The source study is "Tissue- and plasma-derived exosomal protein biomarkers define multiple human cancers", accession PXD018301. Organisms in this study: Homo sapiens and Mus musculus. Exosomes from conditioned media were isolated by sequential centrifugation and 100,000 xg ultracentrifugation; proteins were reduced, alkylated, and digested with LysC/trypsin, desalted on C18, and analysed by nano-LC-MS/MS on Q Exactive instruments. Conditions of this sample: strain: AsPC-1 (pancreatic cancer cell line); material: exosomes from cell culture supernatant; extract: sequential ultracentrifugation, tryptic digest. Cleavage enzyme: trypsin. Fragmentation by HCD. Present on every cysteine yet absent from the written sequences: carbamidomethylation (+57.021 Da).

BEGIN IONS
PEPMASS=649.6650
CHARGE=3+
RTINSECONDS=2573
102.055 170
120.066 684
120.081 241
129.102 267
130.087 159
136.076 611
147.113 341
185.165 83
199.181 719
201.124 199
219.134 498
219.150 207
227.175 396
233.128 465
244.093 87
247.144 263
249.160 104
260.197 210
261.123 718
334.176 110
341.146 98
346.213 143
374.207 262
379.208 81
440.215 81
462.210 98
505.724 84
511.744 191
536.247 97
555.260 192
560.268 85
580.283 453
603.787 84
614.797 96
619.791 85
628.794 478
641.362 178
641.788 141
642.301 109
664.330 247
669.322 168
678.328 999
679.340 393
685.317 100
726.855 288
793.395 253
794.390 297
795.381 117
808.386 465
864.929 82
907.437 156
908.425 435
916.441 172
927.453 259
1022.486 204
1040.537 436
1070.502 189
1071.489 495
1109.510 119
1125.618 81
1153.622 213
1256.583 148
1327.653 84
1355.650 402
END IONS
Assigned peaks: 120.066 = y1 | 219.134 = y2 | 247.144 = b2 | 334.176 = b3 | 916.441 = b9 | 1256.583 = b12 | 628.794 = b12^2 | 1355.650 = b13 | 678.328 = b13^2 | 726.855 = b14^2 | 808.386 = b15^2 | 864.929 = b16^2 | 102.055 = y1-18 | 201.124 = y2-18 | 619.791 = b12-18^2 | 669.322 = b13-18^2 | 219.150 = a2 | 1327.653 = a13 | 341.146 = internal PDQ | 374.207 = internal PYI | 440.215 = internal PDQV | 120.081 = immonium F | 136.076 = immonium Y
Peptide candidates:
1. VFSPGPHGHPDQVPYIVT	99%
Mods: none | Elemental formula: C91H131N23O25 | Explained intensity: 42% | Cleavages seen: 9 of 17 | Residues the ladder does not order: V1-F2, P4-H9, P10-Q12